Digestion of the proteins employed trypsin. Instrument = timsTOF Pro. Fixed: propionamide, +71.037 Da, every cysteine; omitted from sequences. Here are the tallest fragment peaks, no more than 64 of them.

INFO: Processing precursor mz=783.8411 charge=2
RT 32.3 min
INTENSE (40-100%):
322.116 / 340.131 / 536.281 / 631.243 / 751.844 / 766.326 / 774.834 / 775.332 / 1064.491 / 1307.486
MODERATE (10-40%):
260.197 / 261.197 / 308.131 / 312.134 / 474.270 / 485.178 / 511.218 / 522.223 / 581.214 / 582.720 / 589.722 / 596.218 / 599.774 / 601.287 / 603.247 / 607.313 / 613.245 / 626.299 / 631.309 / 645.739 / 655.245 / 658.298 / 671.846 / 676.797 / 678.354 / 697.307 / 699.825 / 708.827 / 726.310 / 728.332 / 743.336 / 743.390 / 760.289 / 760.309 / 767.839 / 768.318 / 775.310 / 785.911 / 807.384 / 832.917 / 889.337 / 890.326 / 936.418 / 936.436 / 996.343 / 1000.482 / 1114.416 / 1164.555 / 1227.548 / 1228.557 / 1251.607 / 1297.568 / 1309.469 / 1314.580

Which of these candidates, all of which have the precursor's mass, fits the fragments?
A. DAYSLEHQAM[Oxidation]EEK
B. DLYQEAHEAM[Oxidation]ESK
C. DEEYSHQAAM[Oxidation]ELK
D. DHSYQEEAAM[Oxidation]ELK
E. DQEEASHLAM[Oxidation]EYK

The answer is D, DHSYQEEAAM[Oxidation]ELK.

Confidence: 0.99
Peak assignments: 260.20 = y2; 312.13 = a3; 322.12 = b3-18; 340.13 = b3; 485.18 = b4-18; 536.28 = y4; 581.21 = b10-17^2+; 589.72 = b10^2+; 607.31 = y5; 613.25 = b5-18; 631.24 = b5; 645.74 = b11-17^2+; 678.35 = y6; 743.39 = y7-64; 751.84 = parent-64^2+; 760.29 = b6; 774.83 = parent-18^2+; 775.33 = parent-17^2+; 807.38 = y7; 889.34 = b7; 936.44 = y8; 1064.49 = y9; 1227.55 = y10; 1297.57 = y11-17; 1307.49 = b11; 1314.58 = y11